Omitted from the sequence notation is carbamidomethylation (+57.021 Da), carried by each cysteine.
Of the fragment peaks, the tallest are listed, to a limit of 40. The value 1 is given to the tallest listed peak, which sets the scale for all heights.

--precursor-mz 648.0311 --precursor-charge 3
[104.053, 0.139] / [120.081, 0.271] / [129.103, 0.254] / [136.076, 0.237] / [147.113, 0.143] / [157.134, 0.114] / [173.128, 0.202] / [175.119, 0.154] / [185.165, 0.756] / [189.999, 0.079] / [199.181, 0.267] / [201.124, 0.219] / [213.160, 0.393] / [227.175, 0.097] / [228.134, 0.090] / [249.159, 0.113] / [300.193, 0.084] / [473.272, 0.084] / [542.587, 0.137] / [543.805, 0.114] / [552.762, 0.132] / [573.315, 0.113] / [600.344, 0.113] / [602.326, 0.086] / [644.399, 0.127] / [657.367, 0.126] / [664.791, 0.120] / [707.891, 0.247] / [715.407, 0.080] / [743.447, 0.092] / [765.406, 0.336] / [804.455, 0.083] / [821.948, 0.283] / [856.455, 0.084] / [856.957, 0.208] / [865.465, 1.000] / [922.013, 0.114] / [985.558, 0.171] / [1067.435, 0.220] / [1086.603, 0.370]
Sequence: VLSLDTNITNQVNKLNR [near certain, 99%]
Modified residues: none
Molecular formula: C82H144N26O28
Bond coverage: 11 of 16
Measured neutral mass: 1941.071 Da
Residues whose order the peaks leave open: N10-Q11, V12-N16
Peak annotations: [(175.119, "y1+"), (743.447, "y6+"), (985.558, "y8+"), (1086.603, "y9+"), (543.805, "y9++"), (600.344, "y10++"), (657.367, "y11++"), (707.891, "y12++"), (765.406, "y13++"), (821.948, "y14++"), (865.465, "y15++"), (922.013, "y16++"), (213.160, "b2+"), (300.193, "b3+"), (856.455, "y15-H2O++"), (856.957, "y15-NH3++"), (185.165, "a2+"), (173.128, "LS-CO internal"), (201.124, "LS internal"), (228.134, "NI internal")]

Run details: Sample from Homo sapiens. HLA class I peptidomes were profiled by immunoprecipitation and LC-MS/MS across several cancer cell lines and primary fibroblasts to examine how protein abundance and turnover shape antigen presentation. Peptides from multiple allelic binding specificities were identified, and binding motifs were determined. The fragmentation method was HCD.